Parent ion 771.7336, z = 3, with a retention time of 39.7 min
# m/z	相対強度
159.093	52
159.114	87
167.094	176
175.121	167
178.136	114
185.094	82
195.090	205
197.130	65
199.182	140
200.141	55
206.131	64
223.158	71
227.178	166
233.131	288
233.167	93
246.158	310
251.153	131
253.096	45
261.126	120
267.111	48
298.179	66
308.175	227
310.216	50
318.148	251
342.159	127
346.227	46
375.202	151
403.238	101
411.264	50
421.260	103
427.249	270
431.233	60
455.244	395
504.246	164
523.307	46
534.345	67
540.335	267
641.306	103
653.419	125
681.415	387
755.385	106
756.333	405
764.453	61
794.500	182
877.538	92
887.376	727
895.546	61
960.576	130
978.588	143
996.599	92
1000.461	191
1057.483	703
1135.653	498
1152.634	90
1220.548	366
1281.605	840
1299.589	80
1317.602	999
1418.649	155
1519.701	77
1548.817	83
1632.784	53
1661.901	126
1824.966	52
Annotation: y1 +R (175.121), y2 +A (246.158), y3 +E (375.202), y4 +E (504.246), y5 +H (641.306), y6 +D (756.333), y7 +M (887.376), y8 +I (1000.461), y9 +G (1057.483), y10 +Y (1220.548), y11 +P (1317.602), y12 +T (1418.649), y13 +T (1519.701), y14 +L (1632.784), b4 (455.244), b6 +LI (681.415), b7 +L (794.500), b8 +T (895.546), b9 +T (996.599), y11-H2O (1299.589), b8-H2O (877.538), b9-H2O (978.588), a2 (233.167), a4 (427.249), a6 (653.419), int. GH-CO (167.094), int. GH (195.090), int. LI-CO (199.182), int. HL-CO (223.158), int. LI (227.178), int. PY-CO (233.131), int. HL (251.153), int. DH (253.096), int. PY (261.126), int. HE (267.111), int. GHL (308.175), int. PYG (318.148), int. FGH (342.159), int. GHLI (421.260), int. PYGI (431.233)
Peptide call: LFGHLILTTPYGIMDHEEAR (0.90)
Mods: none | Elemental formula: C105H161N27O30S | Calculated mass: 2312.1623 Da | Mass error: +7.2 ppm | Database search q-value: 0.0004 | Protein match: 40S ribosomal protein S15A, putative (PF3D7_0316800, O77395) | Precursor neutral mass: 2312.179 Da

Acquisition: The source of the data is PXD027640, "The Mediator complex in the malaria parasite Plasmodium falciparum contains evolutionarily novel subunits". The sample was taken from Plasmodium falciparum 3D7. The study asks whether Plasmodium falciparum has a Mediator complex. It identifies interaction partners of the conserved Mediator subunit PfMed31 by co-immunoprecipitation of HA-tagged PfMed31 from parasites, followed by mass spectrometry. Only one pull-down run is deposited. Conditions of this sample: strain: 3D7; genotype: PfMed31 HA-tagged; treatment: bait: PfMed31-HA. The digesting enzyme was trypsin. Source instrument: Q Exactive.